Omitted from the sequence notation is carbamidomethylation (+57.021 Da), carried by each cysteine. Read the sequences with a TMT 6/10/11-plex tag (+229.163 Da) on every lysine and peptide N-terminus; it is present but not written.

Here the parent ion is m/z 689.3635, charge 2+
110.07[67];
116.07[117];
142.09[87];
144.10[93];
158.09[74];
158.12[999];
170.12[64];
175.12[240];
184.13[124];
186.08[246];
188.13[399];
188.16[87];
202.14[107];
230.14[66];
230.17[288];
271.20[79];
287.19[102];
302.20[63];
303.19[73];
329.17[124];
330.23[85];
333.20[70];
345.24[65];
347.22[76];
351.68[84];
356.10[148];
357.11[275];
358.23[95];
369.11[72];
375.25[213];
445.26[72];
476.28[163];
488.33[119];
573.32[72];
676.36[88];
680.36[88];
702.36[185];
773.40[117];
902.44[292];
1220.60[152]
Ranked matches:
* GASQEAELTSR (99%)
Precursor mass error: +1.9 ppm
Bond coverage: 8 of 10
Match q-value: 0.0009
Protein's organism: Mus musculus
Residues whose order the peaks leave open: L8-S10
Fragment assignments:
110.07[67] "?";
116.07[117] "?";
142.09[87] "?";
144.10[93] "?";
158.09[74] "y1-NH3";
158.12[999] "?";
170.12[64] "?";
175.12[240] "y1";
184.13[124] "?";
186.08[246] "?";
188.13[399] "?";
188.16[87] "?";
202.14[107] "?";
230.14[66] "?";
230.17[288] "tag ion";
271.20[79] "?";
287.19[102] "b1";
302.20[63] "?";
303.19[73] "?";
329.17[124] "?";
330.23[85] "a2";
333.20[70] "?";
345.24[65] "?";
347.22[76] "?";
351.68[84] "?";
356.10[148] "?";
357.11[275] "?";
358.23[95] "b2";
369.11[72] "?";
375.25[213] "?";
445.26[72] "b3";
476.28[163] "y4";
488.33[119] "?";
573.32[72] "b4";
676.36[88] "y6";
680.36[88] "parent-H2O 2+";
702.36[185] "b5";
773.40[117] "b6";
902.44[292] "b7";
1220.60[152] "?"

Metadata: Sample species: Mus musculus. Recorded for this sample: strain: C57BL/6 background; material: tibialis anterior muscle; health: mixed: healthy and Duchenne muscular dystrophy models; multiplexed genotypes: wild type, mdx, mdx52 (3 mice each); fraction: IEF fraction 49. The digest was prepared with trypsin. Instrument: Q Exactive; fragmentation: HCD.